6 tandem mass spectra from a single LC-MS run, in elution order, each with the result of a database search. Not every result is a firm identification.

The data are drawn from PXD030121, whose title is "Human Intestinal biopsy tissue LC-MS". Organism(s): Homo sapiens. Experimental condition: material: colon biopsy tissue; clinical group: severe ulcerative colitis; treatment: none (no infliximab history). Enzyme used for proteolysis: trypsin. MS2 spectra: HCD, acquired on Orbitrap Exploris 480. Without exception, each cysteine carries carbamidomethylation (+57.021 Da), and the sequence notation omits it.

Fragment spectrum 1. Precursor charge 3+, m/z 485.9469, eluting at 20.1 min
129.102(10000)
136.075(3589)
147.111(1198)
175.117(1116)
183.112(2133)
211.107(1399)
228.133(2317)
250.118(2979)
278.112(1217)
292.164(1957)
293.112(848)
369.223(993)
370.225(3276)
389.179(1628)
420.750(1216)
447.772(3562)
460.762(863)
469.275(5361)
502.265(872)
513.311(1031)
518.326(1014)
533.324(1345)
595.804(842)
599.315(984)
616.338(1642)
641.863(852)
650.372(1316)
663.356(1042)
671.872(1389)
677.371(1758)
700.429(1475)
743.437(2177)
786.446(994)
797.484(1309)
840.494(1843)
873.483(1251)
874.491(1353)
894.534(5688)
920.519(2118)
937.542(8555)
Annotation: 129.102 -> y(1)-H2O; 937.542 -> y(8); 469.275 -> y(8)^2+; 136.075 -> imm Y; 250.118 -> int(NY-CO); 228.133 -> b(2); 743.437 -> y(6); 920.519 -> y(8)-NH3; 292.164 -> int(YK); 840.494 -> y(7); 616.338 -> b(5); 211.107 -> b(2)-NH3; 671.872 -> y(11)^2+; 533.324 -> y(9)^2+; 278.112 -> int(NY); 420.750 -> y(7)^2+; 147.111 -> y(1); 663.356 -> y(11)-NH3^2+; 518.326 -> y(4); 599.315 -> b(5)-NH3; 502.265 -> b(4)-NH3; 460.762 -> b(8)-H2O^2+
Best hit: LNYKPPPQK(carb)SLK, probability 65%
Observed mass: 1454.819 Da

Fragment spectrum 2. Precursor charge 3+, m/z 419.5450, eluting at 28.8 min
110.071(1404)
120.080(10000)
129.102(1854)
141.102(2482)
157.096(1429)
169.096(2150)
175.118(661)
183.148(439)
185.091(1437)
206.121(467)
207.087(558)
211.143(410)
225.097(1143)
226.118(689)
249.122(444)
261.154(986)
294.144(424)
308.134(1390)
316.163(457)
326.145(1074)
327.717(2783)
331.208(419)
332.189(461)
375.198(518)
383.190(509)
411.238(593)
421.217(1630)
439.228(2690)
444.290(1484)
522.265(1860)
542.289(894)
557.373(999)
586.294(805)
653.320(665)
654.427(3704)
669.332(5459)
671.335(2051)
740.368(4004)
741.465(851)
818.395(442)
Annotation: no ion series assigned
Best hit: no reliable match
Observed mass: 1255.613 Da

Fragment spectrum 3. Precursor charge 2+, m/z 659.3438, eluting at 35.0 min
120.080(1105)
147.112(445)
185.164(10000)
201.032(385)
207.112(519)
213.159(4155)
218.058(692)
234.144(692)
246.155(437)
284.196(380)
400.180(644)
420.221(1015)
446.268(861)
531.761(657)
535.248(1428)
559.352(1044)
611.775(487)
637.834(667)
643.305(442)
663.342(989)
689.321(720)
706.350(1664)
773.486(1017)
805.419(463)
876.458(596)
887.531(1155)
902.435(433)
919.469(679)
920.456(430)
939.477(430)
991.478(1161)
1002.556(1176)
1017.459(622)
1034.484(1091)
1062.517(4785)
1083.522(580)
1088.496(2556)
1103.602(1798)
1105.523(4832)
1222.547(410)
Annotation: 185.164 -> a(2); 1105.523 -> y(9); 213.159 -> b(2); 1088.496 -> y(9)-NH3; 706.350 -> y(5); 535.248 -> y(4); 1034.484 -> y(8); 420.221 -> y(3); 689.321 -> y(5)-NH3; 234.144 -> y(2); 400.180 -> int(ADNV); 1017.459 -> y(8)-NH3; 805.419 -> y(6); 147.112 -> y(1); 902.435 -> y(7)-NH3; 284.196 -> b(3)
Best hit: VIADNVK(carb)DWSK, probability 90%
Explained intensity: 58%
Observed mass: 1316.673 Da

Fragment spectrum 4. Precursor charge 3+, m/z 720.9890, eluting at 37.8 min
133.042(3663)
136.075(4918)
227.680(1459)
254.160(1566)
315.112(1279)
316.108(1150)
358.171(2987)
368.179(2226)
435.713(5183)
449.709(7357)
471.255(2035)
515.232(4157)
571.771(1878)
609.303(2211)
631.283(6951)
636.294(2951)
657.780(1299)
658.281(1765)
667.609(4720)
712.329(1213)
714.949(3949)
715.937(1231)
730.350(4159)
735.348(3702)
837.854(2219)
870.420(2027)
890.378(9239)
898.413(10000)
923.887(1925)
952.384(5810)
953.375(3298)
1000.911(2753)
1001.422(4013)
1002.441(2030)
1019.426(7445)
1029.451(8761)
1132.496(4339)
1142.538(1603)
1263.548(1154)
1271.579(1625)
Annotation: 898.413 -> b(8); 890.378 -> y(8); 1029.451 -> b(9); 1019.426 -> y(9); 449.709 -> b(8)^2+; 631.283 -> y(6); 136.075 -> imm Y; 1132.496 -> y(10); 730.350 -> y(7); 515.232 -> b(9)^2+; 1001.422 -> y(9)-H2O; 735.348 -> b(7); 133.042 -> imm C(cam); 358.171 -> y(4); 636.294 -> b(11)^2+; 368.179 -> b(7)^2+; 471.255 -> y(5); 870.420 -> a(8); 571.771 -> b(10)^2+; 1271.579 -> b(11); 1142.538 -> b(10); 254.160 -> b(2); 1263.548 -> y(11)
Best hit: RPHETGGYMLECVCLGN(-nh3)GK, probability 70%
Observed mass: 2159.945 Da

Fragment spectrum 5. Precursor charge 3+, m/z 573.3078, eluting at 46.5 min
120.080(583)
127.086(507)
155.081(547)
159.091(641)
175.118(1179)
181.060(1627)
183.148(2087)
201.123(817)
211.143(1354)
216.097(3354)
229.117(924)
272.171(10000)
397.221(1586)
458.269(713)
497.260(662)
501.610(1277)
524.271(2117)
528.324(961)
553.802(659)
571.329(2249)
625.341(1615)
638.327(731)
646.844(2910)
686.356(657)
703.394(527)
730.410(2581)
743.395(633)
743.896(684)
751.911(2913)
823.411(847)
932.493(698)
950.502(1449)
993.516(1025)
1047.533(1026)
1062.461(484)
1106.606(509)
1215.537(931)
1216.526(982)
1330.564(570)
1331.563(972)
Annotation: 216.097 -> b(2); 751.911 -> y(12)^2+; 646.844 -> y(10)^2+; 571.329 -> y(4); 397.221 -> int(PIW); 501.610 -> y(12)^3+; 175.118 -> y(1); 993.516 -> y(8); 823.411 -> y(6); 638.327 -> y(10)-NH3^2+; 743.896 -> y(12)-NH3^2+ iso1; 497.260 -> y(8)^2+; 553.802 -> y(9)^2+; 686.356 -> y(5); 159.091 -> imm W; 743.395 -> y(12)-NH3^2+; 703.394 -> y(11)^2+; 1106.606 -> y(9)
Best hit: SQPIWIGLHDPQK(carb)R, probability 85%
Explained intensity: 41%
Observed mass: 1716.902 Da

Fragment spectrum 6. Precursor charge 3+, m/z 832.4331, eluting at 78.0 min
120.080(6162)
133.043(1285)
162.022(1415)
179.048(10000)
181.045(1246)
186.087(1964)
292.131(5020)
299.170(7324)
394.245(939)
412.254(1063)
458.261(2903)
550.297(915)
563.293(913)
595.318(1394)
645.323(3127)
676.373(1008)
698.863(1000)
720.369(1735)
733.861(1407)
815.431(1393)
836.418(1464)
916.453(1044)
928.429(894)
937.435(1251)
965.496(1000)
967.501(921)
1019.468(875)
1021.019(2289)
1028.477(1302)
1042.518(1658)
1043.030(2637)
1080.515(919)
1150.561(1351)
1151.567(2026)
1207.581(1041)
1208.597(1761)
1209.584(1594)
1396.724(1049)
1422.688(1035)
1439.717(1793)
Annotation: 299.170 -> b(3); 120.080 -> imm F; 645.323 -> int(PLTFAD); 458.261 -> y(4); 186.087 -> b(2); 1439.717 -> y(12); 720.369 -> y(12)^2+; 1042.518 -> y(18)^2+; 595.318 -> y(5); 412.254 -> b(4); 1422.688 -> y(12)-NH3; 394.245 -> b(4)-H2O
Best hit: QGLLPLTFADPADYNK(carb)IHPVDK, probability 35%
Observed mass: 2494.277 Da